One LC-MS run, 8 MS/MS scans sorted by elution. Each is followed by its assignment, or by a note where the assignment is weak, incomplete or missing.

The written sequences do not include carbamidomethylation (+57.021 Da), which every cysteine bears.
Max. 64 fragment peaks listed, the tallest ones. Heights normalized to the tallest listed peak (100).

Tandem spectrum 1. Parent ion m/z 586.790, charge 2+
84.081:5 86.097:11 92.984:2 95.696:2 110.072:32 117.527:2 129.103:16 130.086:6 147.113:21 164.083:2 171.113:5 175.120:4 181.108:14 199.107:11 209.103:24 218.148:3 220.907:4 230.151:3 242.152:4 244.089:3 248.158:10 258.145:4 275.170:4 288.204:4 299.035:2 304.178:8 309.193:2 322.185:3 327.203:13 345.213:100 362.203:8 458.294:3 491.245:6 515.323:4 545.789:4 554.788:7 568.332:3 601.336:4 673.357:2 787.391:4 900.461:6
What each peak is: y1 = 147.113, y2 = 218.148, y3 = 275.170, y4 = 362.203, y5 = 491.245, b2 = 209.103, b3 = 322.185, y1-18 = 129.103, y1-17 = 130.086, y3-17 = 258.145, y8-64 = 787.391, b3-18 = 304.178, a2 = 181.108, p-64^2 = 554.788, immonium K-17 = 84.081, immonium L/I = 86.097, immonium H = 110.072
Proposed peptide: HAINM[+15.9949]VESGAK
Chance of being right: 0.99

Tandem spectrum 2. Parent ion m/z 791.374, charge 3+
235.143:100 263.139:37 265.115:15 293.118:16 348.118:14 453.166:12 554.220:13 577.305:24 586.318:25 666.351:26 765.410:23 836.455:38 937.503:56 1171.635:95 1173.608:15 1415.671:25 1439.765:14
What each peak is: y6 = 666.351, y7 = 765.410, y8 = 836.455, y9 = 937.503, y11 = 1171.635, y11^2 = 586.318, y13 = 1415.671, b2 = 263.139, y5-18 = 577.305, a2 = 235.143
Proposed peptide: VYESDSYIEDPHTAVASAVYR
Chance of being right: 0.90

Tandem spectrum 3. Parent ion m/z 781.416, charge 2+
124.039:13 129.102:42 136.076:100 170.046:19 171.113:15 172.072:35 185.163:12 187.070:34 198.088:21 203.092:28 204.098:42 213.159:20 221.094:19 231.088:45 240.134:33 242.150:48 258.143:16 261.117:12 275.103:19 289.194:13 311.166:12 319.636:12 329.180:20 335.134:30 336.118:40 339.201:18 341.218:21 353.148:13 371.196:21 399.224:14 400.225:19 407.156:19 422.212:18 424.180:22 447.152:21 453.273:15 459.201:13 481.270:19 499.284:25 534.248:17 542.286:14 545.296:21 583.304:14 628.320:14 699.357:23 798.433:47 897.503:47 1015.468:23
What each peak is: y2 = 204.098, y3 = 261.117, y4 = 424.180, b2 = 258.143, b3 = 329.180, b4 = 400.225, b5 = 499.284, b6 = 628.320, b7 = 699.357, b8 = 798.433, b9 = 897.503, y2-17 = 187.070, y4-17 = 407.156, b2-18 = 240.134, b3-18 = 311.166, b5-18 = 481.270, int AV = 171.113, int GN = 172.072, int VL-28 = 185.163, int VL = 213.159, int LQ = 242.150, int YGN = 335.134, int VLQ = 341.218, int VEAV = 399.224, immonium Y = 136.076
Proposed peptide: EKAAVEAVVLQYGNA
Chance of being right: 0.50
Runners-up: EKAAVEAVVIQYGNA, 0.50

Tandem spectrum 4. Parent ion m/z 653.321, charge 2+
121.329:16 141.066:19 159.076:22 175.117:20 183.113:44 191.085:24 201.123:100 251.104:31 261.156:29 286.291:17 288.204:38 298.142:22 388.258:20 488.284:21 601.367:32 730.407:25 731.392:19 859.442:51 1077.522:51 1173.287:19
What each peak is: y1 = 175.117, y2 = 288.204, y4 = 488.284, y5 = 601.367, y6 = 730.407, y7 = 859.442, y9 = 1077.522, b3-18 = 298.142, a2 = 201.123
Proposed peptide: EVSMEELAEIR
Chance of being right: 0.99

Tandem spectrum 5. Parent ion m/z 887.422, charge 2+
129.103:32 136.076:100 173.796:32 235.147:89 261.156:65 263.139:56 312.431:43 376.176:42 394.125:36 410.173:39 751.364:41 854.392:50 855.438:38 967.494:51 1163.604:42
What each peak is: y2 = 261.156, y3 = 376.176, y7 = 854.392, y10 = 1163.604, b2 = 263.139, b3 = 410.173, y1-18 = 129.103, a2 = 235.147, int DYD = 394.125, immonium Y = 136.076
Proposed peptide: VYM[+15.9949]NSPVLSIDYDNK
Chance of being right: 0.90

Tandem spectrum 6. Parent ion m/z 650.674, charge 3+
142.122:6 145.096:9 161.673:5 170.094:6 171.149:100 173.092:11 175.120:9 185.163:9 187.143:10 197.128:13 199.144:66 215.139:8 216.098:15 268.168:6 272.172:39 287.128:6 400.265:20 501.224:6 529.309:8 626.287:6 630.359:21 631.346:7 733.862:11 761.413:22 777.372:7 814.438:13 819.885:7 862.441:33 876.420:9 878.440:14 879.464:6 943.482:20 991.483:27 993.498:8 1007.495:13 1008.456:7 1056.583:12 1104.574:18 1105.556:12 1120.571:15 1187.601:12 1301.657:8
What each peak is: y1 = 175.120, y2 = 272.172, y3 = 400.265, y4 = 529.309, y5 = 630.359, y7 = 862.441, y8 = 991.483, y9 = 1104.574, y12^2 = 733.862, y14^2 = 819.885, y15^2 = 876.420, b2 = 199.144, y10-64 = 1187.601, y11-64 = 1301.657, a2 = 171.149, int TA-28 = 145.096, int TA = 173.092, int IT-28 = 187.143, int IT-18 = 197.128, int IT = 215.139, int TN = 216.098
Proposed peptide: VVITATNM[+15.9949]LETMTEKPR
Chance of being right: 0.65
Runners-up: VVITATNMLETM[+15.9949]TEKPR, 0.30

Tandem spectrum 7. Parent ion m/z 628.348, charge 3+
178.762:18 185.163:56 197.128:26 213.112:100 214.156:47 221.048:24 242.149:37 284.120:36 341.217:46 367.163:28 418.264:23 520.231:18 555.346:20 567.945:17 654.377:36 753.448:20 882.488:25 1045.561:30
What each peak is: y4 = 418.264, y6 = 654.377, y7 = 753.448, y8 = 882.488, y9 = 1045.561, b3 = 341.217, a2 = 185.163
Proposed peptide: VLQIPDATYEVVHSLAK
Chance of being right: 0.90

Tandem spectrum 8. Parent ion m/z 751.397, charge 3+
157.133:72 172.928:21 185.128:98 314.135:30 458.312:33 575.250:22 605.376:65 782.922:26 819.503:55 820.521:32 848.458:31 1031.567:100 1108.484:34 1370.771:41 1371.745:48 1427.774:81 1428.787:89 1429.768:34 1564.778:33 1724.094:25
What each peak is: y4 = 458.312, y5 = 605.376, y7 = 819.503, y12 = 1370.771, y13 = 1427.774, y14^2 = 782.922, y15^2 = 848.458, b2 = 185.128, a2 = 157.133, int PDT = 314.135, y13 iso1 = 1428.787
Proposed peptide: IAVSGEMHGPELPDTIFLLGR
Chance of being right: 0.90

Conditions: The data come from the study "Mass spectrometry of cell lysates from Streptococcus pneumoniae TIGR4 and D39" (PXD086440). Species listed for the study: Streptococcus pneumoniae TIGR4 and Streptococcus pneumoniae D39. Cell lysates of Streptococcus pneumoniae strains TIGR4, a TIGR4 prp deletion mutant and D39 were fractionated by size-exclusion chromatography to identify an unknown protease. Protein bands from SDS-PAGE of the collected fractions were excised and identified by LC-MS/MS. Digestion was done with trypsin. Tandem mass spectra were obtained on Q Exactive HF.